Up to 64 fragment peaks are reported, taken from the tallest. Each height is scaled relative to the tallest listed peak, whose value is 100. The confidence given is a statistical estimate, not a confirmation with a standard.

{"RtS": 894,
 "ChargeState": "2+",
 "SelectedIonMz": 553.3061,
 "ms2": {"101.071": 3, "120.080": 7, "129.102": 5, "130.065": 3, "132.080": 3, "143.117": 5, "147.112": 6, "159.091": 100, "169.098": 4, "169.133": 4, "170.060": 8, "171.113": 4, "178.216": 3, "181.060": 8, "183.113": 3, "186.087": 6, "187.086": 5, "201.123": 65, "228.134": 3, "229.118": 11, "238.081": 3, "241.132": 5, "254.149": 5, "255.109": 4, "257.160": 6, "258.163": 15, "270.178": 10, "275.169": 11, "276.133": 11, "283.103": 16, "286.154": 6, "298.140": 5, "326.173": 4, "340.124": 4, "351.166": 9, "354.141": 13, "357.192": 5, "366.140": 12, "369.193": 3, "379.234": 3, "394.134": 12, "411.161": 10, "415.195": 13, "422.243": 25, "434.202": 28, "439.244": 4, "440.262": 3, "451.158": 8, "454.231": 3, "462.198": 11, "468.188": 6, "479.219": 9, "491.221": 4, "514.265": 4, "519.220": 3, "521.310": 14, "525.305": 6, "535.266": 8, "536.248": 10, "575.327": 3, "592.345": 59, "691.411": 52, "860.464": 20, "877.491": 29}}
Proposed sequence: DLWVAVFQK (prob. 99%)
PTMs: none; Elemental formula: C54H80N12O13; Theoretical neutral mass: 1104.5968 Da; Error: +0.8 ppm; Bond coverage: 7 of 8; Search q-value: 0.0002
Identified fragments: 101.071 [imm. Q], 120.080 [imm. F], 129.102 [y1-H2O], 143.117 [int VA-CO], 147.112 [y1], 159.091 [imm. W], 171.113 [int VA], 201.123 [a2], 229.118 [b2], 257.160 [y2-H2O], 270.178 [int VAV], 275.169 [y2], 276.133 [int FQ], 286.154 [int WV], 357.192 [int WVA], 415.195 [b3], 422.243 [y3], 439.244 [y7^2], 514.265 [b4], 521.310 [y4], 575.327 [y5-NH3], 592.345 [y5], 691.411 [y6], 860.464 [y7-NH3], 877.491 [y7]

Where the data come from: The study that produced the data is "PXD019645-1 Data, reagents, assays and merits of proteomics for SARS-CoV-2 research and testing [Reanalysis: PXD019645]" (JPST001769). The sample was digested using trypsin. Instrument = Orbitrap Fusion Lumos.